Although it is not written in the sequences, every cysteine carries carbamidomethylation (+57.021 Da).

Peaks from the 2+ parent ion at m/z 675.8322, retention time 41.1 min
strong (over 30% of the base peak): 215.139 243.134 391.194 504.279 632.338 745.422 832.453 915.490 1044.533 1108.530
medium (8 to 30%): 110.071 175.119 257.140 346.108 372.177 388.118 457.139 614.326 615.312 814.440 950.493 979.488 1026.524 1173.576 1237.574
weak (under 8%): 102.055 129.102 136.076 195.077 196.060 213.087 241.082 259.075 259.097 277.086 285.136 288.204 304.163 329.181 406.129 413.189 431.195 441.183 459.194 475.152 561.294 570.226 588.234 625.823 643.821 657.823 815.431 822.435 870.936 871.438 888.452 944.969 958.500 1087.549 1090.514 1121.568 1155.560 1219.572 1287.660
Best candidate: IEEM[+15.9949]SIQLSER 99%
Modified residues: oxidation on M4
Formula: C55H95N15O22S
Theoretical neutral mass: 1349.6497 Da
Error: +0.1 ppm
Cleavages seen: 10 of 10
Protein's organism: Toxoplasma gondii
Precursor neutral mass: 1349.650 Da
Order not fixed by the main ion series: none
Interpreted peaks:
* 102.055 = E immonium
* 175.119 = y1+
* 215.139 = a2+
* 243.134 = b2+
* 259.075 = internal EM[+15.9949]-H2O
* 277.086 = internal EM[+15.9949]
* 304.163 = y2+
* 329.181 = internal SIQ
* 372.177 = b3+
* 388.118 = internal EEM[+15.9949]-H2O
* 391.194 = y3+
* 406.129 = internal EEM[+15.9949]
* 504.279 = y4+
* 588.234 = b5-H2O+
* 614.326 = y5-H2O+
* 615.312 = y5-NH3+
* 632.338 = y5+
* 745.422 = y6+
* 814.440 = y7-H2O+
* 815.431 = y7-NH3+
* 832.453 = y7+
* 915.490 = y8-CH4SO+
* 979.488 = y8+
* 1044.533 = y9-CH4SO+
* 1090.514 = y9-H2O+
* 1108.530 = y9+
* 1173.576 = y10-CH4SO+
* 1219.572 = y10-H2O+
* 1237.574 = y10+

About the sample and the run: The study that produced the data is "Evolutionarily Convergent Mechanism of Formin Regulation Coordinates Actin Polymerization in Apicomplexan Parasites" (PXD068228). Sample from Toxoplasma gondii ME49. Sample conditions: strain: ME49; extract: in-gel tryptic digest. Proteins were cut into peptides with trypsin. Recorded on Orbitrap Eclipse.